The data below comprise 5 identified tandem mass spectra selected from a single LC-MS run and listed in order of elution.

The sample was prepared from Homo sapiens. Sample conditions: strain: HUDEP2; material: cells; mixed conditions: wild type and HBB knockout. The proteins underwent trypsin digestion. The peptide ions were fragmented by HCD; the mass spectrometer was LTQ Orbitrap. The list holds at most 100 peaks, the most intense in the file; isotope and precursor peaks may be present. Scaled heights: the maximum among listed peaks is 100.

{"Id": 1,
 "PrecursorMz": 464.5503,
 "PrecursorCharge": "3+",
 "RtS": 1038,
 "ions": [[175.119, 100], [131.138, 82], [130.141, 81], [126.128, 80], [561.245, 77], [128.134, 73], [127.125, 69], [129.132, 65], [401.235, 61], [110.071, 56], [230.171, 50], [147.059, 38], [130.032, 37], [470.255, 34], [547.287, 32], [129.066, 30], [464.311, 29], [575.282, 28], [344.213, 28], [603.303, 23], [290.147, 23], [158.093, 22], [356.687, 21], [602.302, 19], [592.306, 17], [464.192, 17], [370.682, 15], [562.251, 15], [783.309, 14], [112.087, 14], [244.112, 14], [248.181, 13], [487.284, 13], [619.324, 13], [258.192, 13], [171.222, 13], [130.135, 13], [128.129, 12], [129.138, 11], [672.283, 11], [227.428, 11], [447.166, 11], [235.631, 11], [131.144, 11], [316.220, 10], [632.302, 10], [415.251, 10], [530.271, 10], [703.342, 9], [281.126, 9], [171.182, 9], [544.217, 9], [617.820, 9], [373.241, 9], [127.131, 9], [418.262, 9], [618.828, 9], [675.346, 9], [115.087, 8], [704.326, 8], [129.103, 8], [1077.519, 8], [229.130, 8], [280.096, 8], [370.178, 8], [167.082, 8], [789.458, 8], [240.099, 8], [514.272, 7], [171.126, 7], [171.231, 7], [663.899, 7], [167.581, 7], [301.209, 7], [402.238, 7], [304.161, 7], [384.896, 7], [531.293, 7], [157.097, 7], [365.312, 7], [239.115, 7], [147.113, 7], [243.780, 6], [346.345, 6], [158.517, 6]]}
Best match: [+229.1629]-NGC[+71.0371]QQPC[+71.0371]DR
Estimated probability: 90%
Taxon: Homo sapiens
Peak annotations: y1 at 175.119, reporter at 131.138, reporter at 130.141, reporter at 126.128, y4 at 561.245, reporter at 128.134, reporter at 127.125, reporter at 129.132, b2 at 401.235, tag ion at 230.171, a3 at 547.287, b3 at 575.282, b1 at 344.213, y2 at 290.147, y1-NH3 at 158.093, y4 iso1 at 562.251, imm(R-NH3) at 112.087, reporter at 130.135, reporter at 128.129, reporter at 129.138, y5-NH3 at 672.283, y3-NH3 at 447.166, reporter at 131.144, a1 at 316.220, b4 at 703.342, y4++ at 281.126, y4-NH3 at 544.217, a2 at 373.241, reporter at 127.131, a4 at 675.346, b2 iso1 at 402.238

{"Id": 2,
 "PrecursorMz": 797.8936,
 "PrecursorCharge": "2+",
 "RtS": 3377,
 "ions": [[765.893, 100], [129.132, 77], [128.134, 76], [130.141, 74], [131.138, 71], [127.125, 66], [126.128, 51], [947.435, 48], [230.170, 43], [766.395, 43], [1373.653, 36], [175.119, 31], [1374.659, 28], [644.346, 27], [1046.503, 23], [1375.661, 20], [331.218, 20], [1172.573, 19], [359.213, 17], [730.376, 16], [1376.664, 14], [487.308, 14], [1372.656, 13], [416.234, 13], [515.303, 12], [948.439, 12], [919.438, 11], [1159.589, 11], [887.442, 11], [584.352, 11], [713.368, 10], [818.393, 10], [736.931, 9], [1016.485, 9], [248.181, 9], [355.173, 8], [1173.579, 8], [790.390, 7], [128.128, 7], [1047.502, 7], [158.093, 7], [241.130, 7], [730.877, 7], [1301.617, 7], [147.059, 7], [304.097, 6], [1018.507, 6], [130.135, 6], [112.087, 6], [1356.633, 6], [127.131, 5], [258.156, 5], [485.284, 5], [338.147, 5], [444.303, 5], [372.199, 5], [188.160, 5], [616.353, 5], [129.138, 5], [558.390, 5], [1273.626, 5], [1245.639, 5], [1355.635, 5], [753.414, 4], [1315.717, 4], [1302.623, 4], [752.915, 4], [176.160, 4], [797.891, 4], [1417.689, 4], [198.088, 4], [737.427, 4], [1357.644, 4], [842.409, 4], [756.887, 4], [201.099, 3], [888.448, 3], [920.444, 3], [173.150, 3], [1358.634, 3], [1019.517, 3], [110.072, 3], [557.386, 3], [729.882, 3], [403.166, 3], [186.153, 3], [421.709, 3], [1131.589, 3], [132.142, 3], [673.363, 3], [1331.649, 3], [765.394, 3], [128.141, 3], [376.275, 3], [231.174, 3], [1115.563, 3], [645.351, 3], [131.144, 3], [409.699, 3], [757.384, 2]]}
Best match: [+229.1629]-EGVEC[+71.0371]EVINM[+15.9949]R
Estimated probability: 90%
Taxon: Homo sapiens
Peak annotations: parent-CH4SO++ at 765.893, reporter at 129.132, reporter at 128.134, reporter at 130.141, reporter at 131.138, reporter at 127.125, reporter at 126.128, b6 at 947.435, tag ion at 230.170, parent-CH4SO++ iso1 at 766.395, y1 at 175.119, b4 at 644.346, b7 at 1046.503, a1 at 331.218, y10-CH4SO at 1172.573, b1 at 359.213, a3 at 487.308, b2 at 416.234, b3 at 515.303, b6 iso1 at 948.439, a6 at 919.438, b8 at 1159.589, y7-CH4SO at 887.442, y5-CH4SO at 584.352, b5 at 818.393, y8-CH4SO at 1016.485, y10-CH4SO iso1 at 1173.579, reporter at 128.128, b7 iso1 at 1047.502, y1-NH3 at 158.093, a7 at 1018.507, reporter at 130.135, imm(R-NH3) at 112.087, reporter at 127.131, y2-CH4SO at 258.156, y4-CH4SO at 485.284, y3-CH4SO at 372.199, a4 at 616.353, reporter at 129.138, b9 at 1273.626, a9 at 1245.639, parent++ at 797.891, y7-CH4SO iso1 at 888.448, a6 iso1 at 920.444, a7 iso1 at 1019.517, int(VEC[+71.0371]) at 403.166, a8 at 1131.589, reporter iso1 at 132.142, reporter at 128.141, tag ion iso1 at 231.174, b4 iso1 at 645.351, reporter at 131.144

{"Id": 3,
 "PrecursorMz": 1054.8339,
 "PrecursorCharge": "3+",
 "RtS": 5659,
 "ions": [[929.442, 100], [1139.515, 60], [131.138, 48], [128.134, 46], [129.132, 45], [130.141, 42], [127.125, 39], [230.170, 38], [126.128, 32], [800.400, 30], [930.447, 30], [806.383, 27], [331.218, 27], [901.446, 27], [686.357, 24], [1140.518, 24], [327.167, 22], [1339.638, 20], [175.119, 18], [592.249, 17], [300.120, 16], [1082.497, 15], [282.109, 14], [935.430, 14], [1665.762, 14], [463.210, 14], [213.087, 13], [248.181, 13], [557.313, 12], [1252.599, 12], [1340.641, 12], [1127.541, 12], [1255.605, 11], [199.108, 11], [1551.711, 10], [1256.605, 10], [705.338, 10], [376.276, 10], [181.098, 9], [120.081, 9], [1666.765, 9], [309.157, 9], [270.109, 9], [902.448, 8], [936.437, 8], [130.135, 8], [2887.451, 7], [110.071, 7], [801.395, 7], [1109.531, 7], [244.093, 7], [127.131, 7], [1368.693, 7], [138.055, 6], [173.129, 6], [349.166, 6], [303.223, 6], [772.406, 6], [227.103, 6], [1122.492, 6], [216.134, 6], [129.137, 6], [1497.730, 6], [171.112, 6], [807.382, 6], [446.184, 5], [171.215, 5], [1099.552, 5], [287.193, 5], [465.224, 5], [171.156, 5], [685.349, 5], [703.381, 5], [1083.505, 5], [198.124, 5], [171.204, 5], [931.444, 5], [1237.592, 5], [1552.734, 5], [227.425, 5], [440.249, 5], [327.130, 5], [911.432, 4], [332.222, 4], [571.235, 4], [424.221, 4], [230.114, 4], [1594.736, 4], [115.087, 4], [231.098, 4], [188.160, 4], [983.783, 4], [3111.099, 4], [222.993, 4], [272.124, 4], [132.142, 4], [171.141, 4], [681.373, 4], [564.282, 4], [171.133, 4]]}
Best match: [+229.1629]-TPEENEPTQLEGGPDSLGFETLENC[+71.0371]R
Estimated probability: 90%
Taxon: Homo sapiens
Peak annotations: b6 at 929.442, y9 at 1139.515, reporter at 131.138, reporter at 128.134, reporter at 129.132, reporter at 130.141, reporter at 127.125, tag ion at 230.170, reporter at 126.128, b5 at 800.400, b6 iso1 at 930.447, y6 at 806.383, b1 at 331.218, a6 at 901.446, b4 at 686.357, y9 iso1 at 1140.518, int(PTQ) at 327.167, y11 at 1339.638, y1 at 175.119, y4 at 592.249, int(PDS) at 300.120, y8 at 1082.497, int(PDS-H2O) at 282.109, y7 at 935.430, y15 at 1665.762, y3 at 463.210, int(PD) at 213.087, b3 at 557.313, y10 at 1252.599, y11 iso1 at 1340.641, b8 at 1127.541, b9 at 1255.605, int(PT) at 199.108, y13 at 1551.711, b9 iso1 at 1256.605, y5 at 705.338, int(PT-H2O) at 181.098, imm(F) at 120.081, y15 iso1 at 1666.765, int(PTQ-H2O) at 309.157, int(GPD) at 270.109, a6 iso1 at 902.448, y7 iso1 at 936.437, reporter at 130.135, b8-H2O at 1109.531, int(EN) at 244.093, reporter at 127.131, b10 at 1368.693, y2 at 349.166, a1 at 303.223, a5 at 772.406, int(PE) at 227.103, y9-NH3 at 1122.492, reporter at 129.137, b11 at 1497.730, int(LG) at 171.112, y6 iso1 at 807.382, y3-NH3 at 446.184, a8 at 1099.552, y8 iso1 at 1083.505, b6 iso2 at 931.444, b9-H2O at 1237.592, int(PTQL) at 440.249, int(GGPD) at 327.130, b6-H2O at 911.432, b1 iso1 at 332.222, int(TQ) at 230.114, b13-NH3 at 1594.736, int(ET) at 231.098, reporter iso1 at 132.142

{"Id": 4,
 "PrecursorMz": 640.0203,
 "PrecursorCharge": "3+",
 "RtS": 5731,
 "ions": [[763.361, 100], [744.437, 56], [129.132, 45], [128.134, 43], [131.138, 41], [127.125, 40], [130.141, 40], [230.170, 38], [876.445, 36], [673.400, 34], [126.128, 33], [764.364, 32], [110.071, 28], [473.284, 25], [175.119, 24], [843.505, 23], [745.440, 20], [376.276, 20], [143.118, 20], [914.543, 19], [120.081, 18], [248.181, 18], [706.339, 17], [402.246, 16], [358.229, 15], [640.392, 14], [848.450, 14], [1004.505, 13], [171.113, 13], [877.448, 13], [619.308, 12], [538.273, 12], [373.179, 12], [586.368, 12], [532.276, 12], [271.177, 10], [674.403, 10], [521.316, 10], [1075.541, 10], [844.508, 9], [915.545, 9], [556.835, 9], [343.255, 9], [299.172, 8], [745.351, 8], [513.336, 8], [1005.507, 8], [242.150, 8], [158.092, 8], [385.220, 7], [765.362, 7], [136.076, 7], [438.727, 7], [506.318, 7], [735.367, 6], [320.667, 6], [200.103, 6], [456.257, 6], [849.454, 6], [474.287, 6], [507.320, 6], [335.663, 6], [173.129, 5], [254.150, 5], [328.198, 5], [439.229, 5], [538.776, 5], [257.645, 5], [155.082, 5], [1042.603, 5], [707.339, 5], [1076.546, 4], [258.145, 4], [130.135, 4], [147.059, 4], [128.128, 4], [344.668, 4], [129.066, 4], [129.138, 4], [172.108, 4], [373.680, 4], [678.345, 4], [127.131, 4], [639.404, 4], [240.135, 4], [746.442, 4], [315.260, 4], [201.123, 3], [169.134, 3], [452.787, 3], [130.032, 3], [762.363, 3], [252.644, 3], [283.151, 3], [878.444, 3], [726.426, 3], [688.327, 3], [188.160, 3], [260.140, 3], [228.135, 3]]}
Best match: [+229.1629]-QC[+71.0371]SSGLQAVASIAGGIR
Estimated probability: 90%
Taxon: Homo sapiens
Peak annotations: b5 at 763.361, y8 at 744.437, reporter at 129.132, reporter at 128.134, reporter at 131.138, reporter at 127.125, reporter at 130.141, tag ion at 230.170, b6 at 876.445, y7 at 673.400, reporter at 126.128, b5 iso1 at 764.364, y5 at 473.284, y1 at 175.119, y9 at 843.505, y8 iso1 at 745.440, int(GL-CO) at 143.118, y10 at 914.543, b4 at 706.339, y4 at 402.246, b1 at 358.229, a6 at 848.450, b7 at 1004.505, int(GL) at 171.113, b6 iso1 at 877.448, b3 at 619.308, y6 at 586.368, b2 at 532.276, y2-NH3 at 271.177, y7 iso1 at 674.403, b8 at 1075.541, y9 iso1 at 844.508, y10 iso1 at 915.545, int(GLQ) at 299.172, b5-H2O at 745.351, b7 iso1 at 1005.507, int(LQ) at 242.150, y1-NH3 at 158.092, y4-NH3 at 385.220, b5 iso2 at 765.362, a5 at 735.367, int(QA) at 200.103, y5-NH3 at 456.257, a6 iso1 at 849.454, y5 iso1 at 474.287, int(SI-CO) at 173.129, y3-NH3 at 328.198, y11 at 1042.603, b4 iso1 at 707.339, b8 iso1 at 1076.546, int(SGL) at 258.145, reporter at 130.135, reporter at 128.128, int(AG) at 129.066, reporter at 129.138, int(QA-CO) at 172.108, a4 at 678.345, reporter at 127.131, int(SGL-H2O) at 240.135, y8 iso2 at 746.442, int(SI) at 201.123, b6 iso2 at 878.444, y8-H2O at 726.426, b4-H2O at 688.327, int(GGI) at 228.135

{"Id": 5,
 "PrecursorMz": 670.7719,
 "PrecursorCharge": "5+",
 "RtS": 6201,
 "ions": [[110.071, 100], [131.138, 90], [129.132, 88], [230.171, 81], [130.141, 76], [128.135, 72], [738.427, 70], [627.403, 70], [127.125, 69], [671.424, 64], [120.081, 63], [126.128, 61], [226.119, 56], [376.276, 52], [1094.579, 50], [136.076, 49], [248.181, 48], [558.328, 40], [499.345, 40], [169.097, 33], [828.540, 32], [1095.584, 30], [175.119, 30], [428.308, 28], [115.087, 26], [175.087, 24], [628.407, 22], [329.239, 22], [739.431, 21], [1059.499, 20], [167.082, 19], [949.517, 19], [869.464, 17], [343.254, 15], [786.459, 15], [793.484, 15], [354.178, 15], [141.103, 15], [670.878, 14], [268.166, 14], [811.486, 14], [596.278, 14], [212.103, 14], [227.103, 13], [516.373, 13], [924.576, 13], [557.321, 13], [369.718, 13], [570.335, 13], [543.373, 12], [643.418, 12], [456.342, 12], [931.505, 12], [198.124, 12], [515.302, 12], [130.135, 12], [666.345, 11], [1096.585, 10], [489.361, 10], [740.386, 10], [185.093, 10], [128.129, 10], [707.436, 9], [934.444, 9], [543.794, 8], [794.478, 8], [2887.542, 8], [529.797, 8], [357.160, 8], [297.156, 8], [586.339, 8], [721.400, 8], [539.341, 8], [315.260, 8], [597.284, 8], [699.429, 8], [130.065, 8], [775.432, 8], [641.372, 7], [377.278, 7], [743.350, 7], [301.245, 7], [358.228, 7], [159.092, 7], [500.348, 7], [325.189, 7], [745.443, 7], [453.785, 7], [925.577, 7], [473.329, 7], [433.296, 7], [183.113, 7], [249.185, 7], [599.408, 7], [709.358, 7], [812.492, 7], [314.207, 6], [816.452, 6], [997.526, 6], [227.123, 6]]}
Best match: [TMT6plex]-VVAQPSLPAVPQQSGGPAQTLPQMPAGPQIR
Estimated probability: 90%
PTMs: a TMT 6/10/11-plex tag on the N-terminus | Formula: C145[13C]4H246N41[15N]O43S | Precursor error: +1.5 ppm | Taxon: Homo sapiens
Peak annotations: reporter at 131.138, reporter at 129.132, tag ion at 230.171, reporter at 130.141, reporter at 128.135, y7 at 738.427, b4 at 627.403, reporter at 127.125, reporter at 126.128, int(GPA) at 226.119, y10 at 1094.579, b3 at 499.345, y10 iso1 at 1095.584, y1 at 175.119, b2 at 428.308, b4 iso1 at 628.407, b1 at 329.239, y7 iso1 at 739.431, y8 at 869.464, b6-H2O at 793.484, int(PQQ) at 354.178, int(PAV) at 268.166, b6 at 811.486, int(GGP) at 212.103, b7 at 924.576, y7++ at 369.718, y5 at 570.335, reporter at 130.135, y10 iso2 at 1096.585, reporter at 128.129, b5-NH3 at 707.436, int(PQM) at 357.160, int(AQP) at 297.156, y7-NH3 at 721.400, y6 at 641.372, a1 at 301.245, b3 iso1 at 500.348, int(VPQ) at 325.189, b7 iso1 at 925.577, a4 at 599.408, b6 iso1 at 812.492, y9 at 997.526, int(GPA) iso1 at 227.123
Probably mixed in: [TMT6plex]-NLLESYHVPELIK[TMT6plex] (3+, m/z 671.73): y1 at 376.276, y2 at 489.361, b4 at 699.429, b5 at 786.459, y5 at 828.540, b6 at 949.517